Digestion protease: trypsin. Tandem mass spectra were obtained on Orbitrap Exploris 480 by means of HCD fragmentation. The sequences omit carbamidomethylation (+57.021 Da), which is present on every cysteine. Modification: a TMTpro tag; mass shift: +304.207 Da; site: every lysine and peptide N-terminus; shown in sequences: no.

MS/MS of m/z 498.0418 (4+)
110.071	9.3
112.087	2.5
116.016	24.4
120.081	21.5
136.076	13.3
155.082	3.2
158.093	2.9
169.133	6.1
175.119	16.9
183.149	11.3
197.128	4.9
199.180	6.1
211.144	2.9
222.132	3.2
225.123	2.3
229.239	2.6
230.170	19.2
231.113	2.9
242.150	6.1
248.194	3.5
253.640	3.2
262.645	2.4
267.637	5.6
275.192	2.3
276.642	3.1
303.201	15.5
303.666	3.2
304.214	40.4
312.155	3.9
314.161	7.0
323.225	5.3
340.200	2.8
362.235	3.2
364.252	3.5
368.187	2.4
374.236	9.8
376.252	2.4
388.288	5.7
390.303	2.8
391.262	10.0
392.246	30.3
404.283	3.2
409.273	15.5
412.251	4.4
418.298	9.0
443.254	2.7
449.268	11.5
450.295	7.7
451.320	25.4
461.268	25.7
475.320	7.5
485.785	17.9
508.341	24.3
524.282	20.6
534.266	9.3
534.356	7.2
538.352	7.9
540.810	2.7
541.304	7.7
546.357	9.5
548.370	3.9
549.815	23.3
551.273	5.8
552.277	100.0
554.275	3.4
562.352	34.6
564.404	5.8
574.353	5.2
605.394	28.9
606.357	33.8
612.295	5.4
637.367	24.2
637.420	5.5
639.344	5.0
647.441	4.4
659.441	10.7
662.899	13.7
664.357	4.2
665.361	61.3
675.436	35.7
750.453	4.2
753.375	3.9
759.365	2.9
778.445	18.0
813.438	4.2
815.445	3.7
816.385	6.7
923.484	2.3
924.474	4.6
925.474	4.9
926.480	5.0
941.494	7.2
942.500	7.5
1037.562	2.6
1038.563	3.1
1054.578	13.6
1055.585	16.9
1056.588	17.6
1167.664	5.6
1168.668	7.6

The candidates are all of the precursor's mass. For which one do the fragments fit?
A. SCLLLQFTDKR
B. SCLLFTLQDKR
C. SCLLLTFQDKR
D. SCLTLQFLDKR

Answer: A

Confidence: 99%
Peak identities:
  112.09 Imm-R-NH3
  120.08 Imm-F
  158.09 y1-NH3+
  175.12 y1+
  242.15 int(LQ)
  304.21 y2++
  364.25 a1+
  392.25 b1+
  412.25 y4++
  485.79 y5++
  524.28 a2+
  534.27 b2-H2O+
  540.81 y6-H2O++
  541.30 y6-NH3++
  549.82 y6++
  552.28 b2+
  606.36 y7++
  637.37 a3+
  662.90 y8++
  665.36 b3+
  750.45 a4+
  778.45 b4+